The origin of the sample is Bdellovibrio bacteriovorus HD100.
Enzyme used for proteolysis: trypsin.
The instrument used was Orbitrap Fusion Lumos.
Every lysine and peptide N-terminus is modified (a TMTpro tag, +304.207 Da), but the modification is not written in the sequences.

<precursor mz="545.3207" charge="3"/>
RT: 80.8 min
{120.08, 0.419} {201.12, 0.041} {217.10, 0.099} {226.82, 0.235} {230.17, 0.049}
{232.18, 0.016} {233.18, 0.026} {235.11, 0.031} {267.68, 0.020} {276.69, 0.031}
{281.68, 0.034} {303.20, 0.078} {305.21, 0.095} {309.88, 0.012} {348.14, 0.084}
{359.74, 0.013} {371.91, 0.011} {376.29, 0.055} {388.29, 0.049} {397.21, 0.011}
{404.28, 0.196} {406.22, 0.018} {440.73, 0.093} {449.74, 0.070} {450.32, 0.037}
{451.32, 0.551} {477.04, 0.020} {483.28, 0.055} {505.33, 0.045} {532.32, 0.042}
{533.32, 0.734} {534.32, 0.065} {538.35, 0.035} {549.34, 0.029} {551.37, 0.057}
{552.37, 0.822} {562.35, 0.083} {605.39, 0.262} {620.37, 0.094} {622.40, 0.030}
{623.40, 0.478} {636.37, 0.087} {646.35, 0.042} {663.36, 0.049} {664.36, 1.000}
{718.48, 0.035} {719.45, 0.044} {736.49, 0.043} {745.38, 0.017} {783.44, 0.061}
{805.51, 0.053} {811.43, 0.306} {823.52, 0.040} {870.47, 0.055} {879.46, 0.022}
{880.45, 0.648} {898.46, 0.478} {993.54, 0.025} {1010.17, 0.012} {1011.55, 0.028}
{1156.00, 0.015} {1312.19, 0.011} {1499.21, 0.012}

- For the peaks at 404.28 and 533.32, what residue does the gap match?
  The gap comes to 129.04. The residue that fits is glutamate (E), residue mass 129.04.

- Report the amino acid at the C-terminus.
  Lysine, written K.

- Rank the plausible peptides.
  VEMFSLATK 99%

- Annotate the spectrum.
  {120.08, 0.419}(imm(F)) {201.12, 0.041}(internal SL) {217.10, 0.099}(internal FS-H2O) {226.82, 0.235}(?) {230.17, 0.049}(?)
{232.18, 0.016}(?) {233.18, 0.026}(?) {235.11, 0.031}(internal FS) {267.68, 0.020}(y2-H2O++) {276.69, 0.031}(y2++)
{281.68, 0.034}(?) {303.20, 0.078}(y3-H2O++) {305.21, 0.095}(intact tag) {309.88, 0.012}(?) {348.14, 0.084}(?)
{359.74, 0.013}(y4-H2O++) {371.91, 0.011}(?) {376.29, 0.055}(a1) {388.29, 0.049}(?) {397.21, 0.011}(?)
{404.28, 0.196}(b1) {406.22, 0.018}(?) {440.73, 0.093}(?) {449.74, 0.070}(?) {450.32, 0.037}(?)
{451.32, 0.551}(y1) {477.04, 0.020}(?) {483.28, 0.055}(?) {505.33, 0.045}(a2) {532.32, 0.042}(?)
{533.32, 0.734}(b2) {534.32, 0.065}(?) {538.35, 0.035}(?) {549.34, 0.029}(?) {551.37, 0.057}(?)
{552.37, 0.822}(y2) {562.35, 0.083}(?) {605.39, 0.262}(y3-H2O) {620.37, 0.094}(?) {622.40, 0.030}(?)
{623.40, 0.478}(y3) {636.37, 0.087}(a3) {646.35, 0.042}(b3-H2O) {663.36, 0.049}(?) {664.36, 1.000}(b3)
{718.48, 0.035}(y4-H2O) {719.45, 0.044}(?) {736.49, 0.043}(y4) {745.38, 0.017}(?) {783.44, 0.061}(a4)
{805.51, 0.053}(y5-H2O) {811.43, 0.306}(b4) {823.52, 0.040}(y5) {870.47, 0.055}(a5) {879.46, 0.022}(?)
{880.45, 0.648}(b5-H2O) {898.46, 0.478}(b5) {993.54, 0.025}(b6-H2O) {1010.17, 0.012}(?) {1011.55, 0.028}(b6)
{1156.00, 0.015}(?) {1312.19, 0.011}(?) {1499.21, 0.012}(?)

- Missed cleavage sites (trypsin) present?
  Missed cleavages: none.

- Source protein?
  ABC-type lipoprotein transporter, permease protein (lolC2, Q6MIJ1), residues 216 to 224.

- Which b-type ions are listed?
  b1, b2, b3, b4, b5 and b6.

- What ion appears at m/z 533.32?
  m/z: 533.32 | Ion: b2 | Description: the first 2 residues (VE), charge 1+